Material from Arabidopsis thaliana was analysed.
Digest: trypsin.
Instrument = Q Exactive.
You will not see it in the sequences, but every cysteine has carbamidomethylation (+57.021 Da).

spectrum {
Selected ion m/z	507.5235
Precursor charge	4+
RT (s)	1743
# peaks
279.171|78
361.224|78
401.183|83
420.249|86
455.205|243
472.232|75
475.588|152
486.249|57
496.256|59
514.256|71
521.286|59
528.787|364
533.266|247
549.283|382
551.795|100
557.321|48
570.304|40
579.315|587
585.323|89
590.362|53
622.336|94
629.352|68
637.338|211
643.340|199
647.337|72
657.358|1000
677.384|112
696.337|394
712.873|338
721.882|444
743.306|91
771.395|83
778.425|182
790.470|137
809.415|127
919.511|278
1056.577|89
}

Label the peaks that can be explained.
420.249 is y4; 549.283 is y5 +E; 677.384 is y6 +K; 790.470 is y7 +L; 919.511 is y8 +E; 1056.577 is y9 +H; 528.787 is y9^2; 579.315 is y10^2 +T; 657.358 is y12^2 +GV; 721.882 is y13^2 +E; 778.425 is y14^2 +L; 643.340 is y17^3 +KDE; 472.232 is b4; 585.323 is b5 +L; 771.395 is b7 +EG; 486.249 is b9^2 +VT; 570.304 is y10-H2O^2; 712.873 is y13-H2O^2; 455.205 is b4-NH3

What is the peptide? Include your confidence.
VKDELEGVTHELKESSVK [very high, 99%]

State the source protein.
MAR-binding filament-like protein 1 (MFP1, Q9LW85), residues 520 to 537 (other genes whose proteins hold it: 3).

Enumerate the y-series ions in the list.
y4, y5, y6, y7, y8, y9, y10, y12, y13, y14 and y17.

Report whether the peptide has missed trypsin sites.
The peptide has 2, after K2 and K13.